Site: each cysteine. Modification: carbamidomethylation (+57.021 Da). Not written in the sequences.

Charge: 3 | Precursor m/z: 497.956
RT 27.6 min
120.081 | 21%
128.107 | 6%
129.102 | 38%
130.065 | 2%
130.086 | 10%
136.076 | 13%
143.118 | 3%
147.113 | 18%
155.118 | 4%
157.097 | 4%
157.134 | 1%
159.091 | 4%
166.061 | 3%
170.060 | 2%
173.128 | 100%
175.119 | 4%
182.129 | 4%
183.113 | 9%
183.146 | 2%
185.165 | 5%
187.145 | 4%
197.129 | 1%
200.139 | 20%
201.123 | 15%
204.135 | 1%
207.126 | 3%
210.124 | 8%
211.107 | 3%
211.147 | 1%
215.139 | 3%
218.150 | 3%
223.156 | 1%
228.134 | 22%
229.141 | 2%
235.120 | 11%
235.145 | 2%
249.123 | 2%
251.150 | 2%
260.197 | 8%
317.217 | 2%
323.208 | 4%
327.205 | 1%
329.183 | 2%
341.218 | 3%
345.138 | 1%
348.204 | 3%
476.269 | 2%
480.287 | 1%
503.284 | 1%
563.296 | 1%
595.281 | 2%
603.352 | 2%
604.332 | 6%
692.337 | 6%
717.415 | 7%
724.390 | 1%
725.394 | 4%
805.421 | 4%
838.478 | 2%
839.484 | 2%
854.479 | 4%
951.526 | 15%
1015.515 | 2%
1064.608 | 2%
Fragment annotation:
| m/z | ion |
|---|---|
| 129.102 | y_1-18 |
| 130.086 | y_1-17 |
| 147.113 | y_1 |
| 173.128 | a_2 |
| 183.113 | b_2-18 |
| 187.145 | internal-IT-28 |
| 197.129 | internal-IT-18 |
| 200.139 | internal-VQ-28 |
| 201.123 | b_2 |
| 207.126 | internal-PH-28 |
| 215.139 | internal-IT |
| 223.156 | internal-HI-28 |
| 228.134 | internal-VQ |
| 235.120 | internal-PH |
| 251.150 | internal-HI |
| 260.197 | y_2 |
| 327.205 | internal-VQV |
| 329.183 | b_3 |
| 341.218 | internal-QVI |
| 345.138 | internal-TNE |
| 348.204 | internal-IPH |
| 476.269 | y_8^2+ |
| 503.284 | y_4 |
| 563.296 | internal-PHITN |
| 604.332 | y_5 |
| 692.337 | internal-PHITNE |
| 717.415 | y_6 |
| 854.479 | y_7 |
| 951.526 | y_8 |
| 1064.608 | y_9 |
Possible sequences: {"TVQVIPHITNEIK": 0.99}
Molecular formula: C67H114N18O20
Calculated mass: 1490.8457 Da
Matched intensity: 72%
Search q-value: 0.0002
Neutral mass: 1490.846 Da
Order not shown by the fragments: T1-V2, N10-E11

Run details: The protease here was trypsin. Recorded with HCD fragmentation (instrument: Q Exactive HF).